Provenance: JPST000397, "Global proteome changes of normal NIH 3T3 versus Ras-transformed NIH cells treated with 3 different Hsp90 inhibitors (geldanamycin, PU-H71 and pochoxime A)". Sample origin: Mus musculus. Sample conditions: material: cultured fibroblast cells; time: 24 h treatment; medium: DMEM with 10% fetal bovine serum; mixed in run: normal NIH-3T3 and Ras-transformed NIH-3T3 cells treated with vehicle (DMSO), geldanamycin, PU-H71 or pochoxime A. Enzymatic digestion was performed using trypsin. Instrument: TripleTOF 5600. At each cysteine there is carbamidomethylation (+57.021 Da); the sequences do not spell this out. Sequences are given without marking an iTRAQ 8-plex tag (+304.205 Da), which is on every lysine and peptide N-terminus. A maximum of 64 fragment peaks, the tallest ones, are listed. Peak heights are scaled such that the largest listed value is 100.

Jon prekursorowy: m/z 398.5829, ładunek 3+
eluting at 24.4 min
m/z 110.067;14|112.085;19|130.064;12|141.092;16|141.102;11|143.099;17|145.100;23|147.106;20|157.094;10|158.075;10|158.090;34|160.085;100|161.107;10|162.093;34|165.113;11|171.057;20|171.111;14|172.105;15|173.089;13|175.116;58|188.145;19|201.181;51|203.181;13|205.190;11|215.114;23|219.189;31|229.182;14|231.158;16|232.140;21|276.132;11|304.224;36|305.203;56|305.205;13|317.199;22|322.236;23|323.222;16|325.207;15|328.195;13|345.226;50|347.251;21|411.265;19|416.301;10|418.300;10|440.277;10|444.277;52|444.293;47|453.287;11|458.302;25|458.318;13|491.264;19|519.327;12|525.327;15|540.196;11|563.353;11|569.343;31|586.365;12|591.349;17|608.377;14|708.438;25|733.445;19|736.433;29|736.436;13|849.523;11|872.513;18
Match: RFQILGR (firm)
Modified residues: only the fixed ones | Calculated mass: 1192.7347 Da | Error: -6.6 ppm | Share of listed intensity explained: 28% | Bonds covered: 6 of 6 | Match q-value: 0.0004 | Residues whose order the peaks leave open: none
Interpreted peaks: 158.090 = y1-NH3 | 175.116 = y1 | 215.114 = y2-NH3 | 231.158 = b1^2+ | 232.140 = y2 | 328.195 = y3-NH3 | 345.226 = y3 | 458.302 = y4 | 569.343 = y5-NH3 | 586.365 = y5 | 591.349 = b2-NH3 | 608.377 = b2 | 708.438 = a3 | 733.445 = y6 | 736.436 = b3 | 849.523 = b4